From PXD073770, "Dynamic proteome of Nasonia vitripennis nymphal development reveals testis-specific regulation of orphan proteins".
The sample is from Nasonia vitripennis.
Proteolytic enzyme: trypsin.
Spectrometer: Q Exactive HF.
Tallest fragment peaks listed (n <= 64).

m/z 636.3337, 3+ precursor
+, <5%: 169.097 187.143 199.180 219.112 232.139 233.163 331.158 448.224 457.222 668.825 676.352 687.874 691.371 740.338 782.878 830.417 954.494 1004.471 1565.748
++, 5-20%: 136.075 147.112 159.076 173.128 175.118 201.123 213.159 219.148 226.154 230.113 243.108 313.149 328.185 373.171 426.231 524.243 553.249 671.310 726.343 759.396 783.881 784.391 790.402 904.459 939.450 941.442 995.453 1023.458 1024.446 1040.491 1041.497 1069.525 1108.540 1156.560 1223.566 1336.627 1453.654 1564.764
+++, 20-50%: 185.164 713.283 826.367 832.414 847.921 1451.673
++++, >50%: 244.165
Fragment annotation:
m/z 147.112: y1
m/z 244.165: y2
m/z 691.371: y6
m/z 676.352: y11^2+
m/z 790.402: y13^2+
m/z 847.921: y14^2+
m/z 904.459: y15^2+
m/z 213.159: b2
m/z 328.185: b3
m/z 832.414: b14^2+
m/z 226.154: y2-18
m/z 185.164: a2
First choice: VLDLDLFREDKGFDPK, 90%
Modifications: none
Error: -2.3 ppm
Share of listed intensity explained: 41%
Protein match: serine--tRNA ligase (100114394, A0A7M7G4X7)
Protein positions: 2-17
Order taken from the database: L4-D5, L6-D10, K11-D14
Probable second peptide in the scan: ISDGLLFYEGR/2 at m/z 635.33, with y1 175.118, b2 201.123, y2 232.139, b4 373.171, y4 524.243, y5 671.310, y6 784.391, y8 954.494, y9 1069.525, y10 1156.560